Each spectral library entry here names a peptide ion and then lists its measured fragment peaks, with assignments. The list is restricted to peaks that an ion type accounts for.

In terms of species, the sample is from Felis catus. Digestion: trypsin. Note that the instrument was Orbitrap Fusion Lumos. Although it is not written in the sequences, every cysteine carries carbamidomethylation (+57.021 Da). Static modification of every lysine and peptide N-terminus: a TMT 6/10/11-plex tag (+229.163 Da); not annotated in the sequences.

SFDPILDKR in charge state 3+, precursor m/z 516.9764
120.081=9 "imm(F)", 175.119=6 "y1", 230.170=14 "intact tag", 266.692=56 "y2++", 317.202=3 "b1",
464.270=3 "b2", 485.816=100 "y6++", 532.378=2 "y2", 579.297=72 "b3", 586.377=3 "int LDK",
630.378=3 "y3-NH3", 676.348=3 "b4", 743.457=5 "y4-NH3", 760.487=2 "y4", 789.430=3 "b5",
1017.542=15 "b7"
Chance of being right: 99%

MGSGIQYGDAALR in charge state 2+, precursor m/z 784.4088
136.075=11 "imm(Y)", 158.091=15 "y1-NH3", 175.118=52 "y1", 230.169=100 "intact tag", 333.214=18 "a1",
361.209=25 "b1", 430.274=78 "y4", 487.257=11 "b3-H2O", 562.283=28 "b4", 675.363=35 "b5",
775.410=13 "parent-H2O++", 803.422=52 "b6", 966.487=15 "b7", 1138.525=54 "b9", 1207.593=42 "y12",
1209.556=12 "b10", 1280.596=21 "b11"
Chance of being right: 99%